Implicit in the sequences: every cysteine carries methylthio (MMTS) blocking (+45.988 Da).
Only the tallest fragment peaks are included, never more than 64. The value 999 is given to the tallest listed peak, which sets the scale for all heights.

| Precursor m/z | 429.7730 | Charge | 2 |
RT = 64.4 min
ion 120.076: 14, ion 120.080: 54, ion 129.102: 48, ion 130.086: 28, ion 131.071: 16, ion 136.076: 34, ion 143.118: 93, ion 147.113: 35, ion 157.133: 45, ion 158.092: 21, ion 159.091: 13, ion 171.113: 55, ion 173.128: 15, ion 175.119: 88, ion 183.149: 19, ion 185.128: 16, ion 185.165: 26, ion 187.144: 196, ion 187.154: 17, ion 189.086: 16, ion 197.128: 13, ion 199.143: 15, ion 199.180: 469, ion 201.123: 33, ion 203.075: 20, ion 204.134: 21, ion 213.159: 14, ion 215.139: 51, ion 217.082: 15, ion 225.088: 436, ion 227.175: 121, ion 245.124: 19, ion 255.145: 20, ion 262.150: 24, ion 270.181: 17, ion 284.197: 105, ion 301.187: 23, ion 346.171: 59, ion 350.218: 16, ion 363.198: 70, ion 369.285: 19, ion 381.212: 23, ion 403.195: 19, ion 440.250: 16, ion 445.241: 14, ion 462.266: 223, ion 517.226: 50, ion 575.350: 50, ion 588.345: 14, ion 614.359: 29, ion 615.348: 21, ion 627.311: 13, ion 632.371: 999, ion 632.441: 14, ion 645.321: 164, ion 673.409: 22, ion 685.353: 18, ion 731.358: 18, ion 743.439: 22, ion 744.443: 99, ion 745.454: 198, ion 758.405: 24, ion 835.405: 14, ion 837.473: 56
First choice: LLGIVTSR, probability 0.99
Modifications: none
Formula: C38H71N11O11
Theoretical neutral mass: 857.5335 Da
Backbone bonds with an ion: 7 of 7
Observed mass: 857.531 Da
Order not fixed by the main ion series: none
Annotation: 632.371 y6; 199.180 a2; 462.266 y4; 745.454 y7; 227.175 b2; 284.197 b3; 143.118 internal-LG-CO; 175.119 y1; 363.198 y3; 346.171 y3-NH3; 171.113 internal-LG; 575.350 y5; 201.123 internal-VT; 614.359 y6-H2O; 185.165 internal-IV-CO; 262.150 y2; 158.092 y1-NH3; 615.348 y6-NH3; 245.124 y2-NH3; 270.181 internal-GIV; 189.086 internal-TS; 173.128 internal-VT-CO; 213.159 internal-IV; 445.241 y4-NH3

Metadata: Taxonomy: Marchantia polymorpha. Proteolytic enzyme: trypsin. Which instrument and fragmentation? Orbitrap Exploris 480 and HCD.